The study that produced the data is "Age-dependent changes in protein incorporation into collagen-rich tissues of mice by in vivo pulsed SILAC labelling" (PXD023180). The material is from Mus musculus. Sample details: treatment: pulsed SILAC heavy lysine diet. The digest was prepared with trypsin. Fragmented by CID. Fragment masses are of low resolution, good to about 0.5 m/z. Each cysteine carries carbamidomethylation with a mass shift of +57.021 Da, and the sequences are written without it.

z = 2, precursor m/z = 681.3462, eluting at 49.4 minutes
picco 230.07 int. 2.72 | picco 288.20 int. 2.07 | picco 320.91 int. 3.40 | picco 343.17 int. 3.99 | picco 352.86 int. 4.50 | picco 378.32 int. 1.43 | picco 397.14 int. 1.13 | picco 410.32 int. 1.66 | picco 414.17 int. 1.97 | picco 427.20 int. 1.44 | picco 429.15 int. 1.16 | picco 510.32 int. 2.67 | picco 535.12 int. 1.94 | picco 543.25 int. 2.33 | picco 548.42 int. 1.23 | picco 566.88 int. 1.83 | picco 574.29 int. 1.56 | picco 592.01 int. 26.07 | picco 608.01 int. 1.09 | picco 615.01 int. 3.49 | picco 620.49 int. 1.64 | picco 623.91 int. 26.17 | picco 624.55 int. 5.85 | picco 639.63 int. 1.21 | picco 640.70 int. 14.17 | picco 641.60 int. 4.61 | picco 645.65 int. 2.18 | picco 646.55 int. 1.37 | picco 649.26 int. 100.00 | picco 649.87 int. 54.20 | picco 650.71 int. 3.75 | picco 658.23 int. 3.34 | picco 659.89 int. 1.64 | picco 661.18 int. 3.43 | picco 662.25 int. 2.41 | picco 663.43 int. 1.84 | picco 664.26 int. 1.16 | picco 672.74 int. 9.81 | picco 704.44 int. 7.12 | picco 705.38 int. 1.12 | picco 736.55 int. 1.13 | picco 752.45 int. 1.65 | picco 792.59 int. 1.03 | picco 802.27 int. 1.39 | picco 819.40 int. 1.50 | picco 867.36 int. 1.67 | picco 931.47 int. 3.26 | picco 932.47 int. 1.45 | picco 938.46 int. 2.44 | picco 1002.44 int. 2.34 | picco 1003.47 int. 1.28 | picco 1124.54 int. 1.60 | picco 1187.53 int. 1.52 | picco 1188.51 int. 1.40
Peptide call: DNLAEDIM(ox)RLR
Chance of being right: 99%
Other contenders: none
Chemical formula: C55H96N18O20S
Calculated mass: 1360.6769 Da
Cleavages seen: 6 of 10
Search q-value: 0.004
From protein: Vimentin (Vim, P20152)
Observed mass: 1360.678 Da
Order not shown by the fragments: A4-E5, I7-R9, L10-R11
Ions assigned: {"623.91": "y10++", "704.44": "y5", "352.86": "y5++", "343.17": "b3", "615.01": "y10-H2O++", "658.23": "b6", "931.47": "y7-NH3", "230.07": "b2", "510.32": "y8++", "1002.44": "y8-NH3", "543.25": "b5", "288.20": "y2", "932.47": "y7-NH3 M+1", "1003.47": "y8-NH3 M+1", "705.38": "y5 M+1"}